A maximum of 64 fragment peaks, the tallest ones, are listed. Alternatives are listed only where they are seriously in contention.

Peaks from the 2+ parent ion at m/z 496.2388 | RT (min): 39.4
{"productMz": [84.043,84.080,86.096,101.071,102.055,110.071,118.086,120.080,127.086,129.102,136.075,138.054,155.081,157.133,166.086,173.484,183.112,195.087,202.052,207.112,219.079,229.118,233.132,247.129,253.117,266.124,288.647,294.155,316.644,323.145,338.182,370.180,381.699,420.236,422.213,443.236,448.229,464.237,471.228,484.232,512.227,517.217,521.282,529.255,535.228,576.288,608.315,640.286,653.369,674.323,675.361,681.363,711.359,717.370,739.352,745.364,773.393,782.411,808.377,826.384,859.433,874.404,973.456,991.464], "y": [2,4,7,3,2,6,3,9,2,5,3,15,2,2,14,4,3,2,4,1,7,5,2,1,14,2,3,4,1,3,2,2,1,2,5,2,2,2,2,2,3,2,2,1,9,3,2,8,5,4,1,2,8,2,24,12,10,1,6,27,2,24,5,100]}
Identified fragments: 84.043 is imm. Q-NH3 | 101.071 is imm. Q | 110.071 is imm. H | 120.080 is imm. F | 155.081 is b2-CH4SO | 166.086 is y1 | 219.079 is b2 | 253.117 is y2 | 294.155 is int VGH | 323.145 is int GHQ | 370.180 is b7^2 | 422.213 is int VGHQ | 448.229 is b5-CH4SO | 464.237 is p-CH4SO^2 | 484.232 is a5 | 512.227 is b5 | 576.288 is b6-CH4SO | 640.286 is b6 | 674.323 is y6 | 711.359 is a7 | 739.352 is b7 | 773.393 is y7 | 808.377 is b8-H2O | 826.384 is b8 | 991.464 is p
Call: AM[Oxidation]VGHQVSF - 0.99
Modifications: oxidation on M2
Monoisotopic mass: 990.4593 Da
Error: +3.8 ppm
Matched intensity: 64%
Measured neutral mass: 990.463 Da
Order taken from the database: A1-M2, G4-H5

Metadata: The material is from Homo sapiens. The sample: run type: fraction series; strain: SK-N-MC expressing HLA-A*02:01; material: cells; health: Ewing sarcoma; treatment: untreated; extract: HLA class I peptides (bb7.2 immunoprecipitation); fraction: 8. No protease digestion was performed before the peptides were measured. Source instrument: Orbitrap Fusion.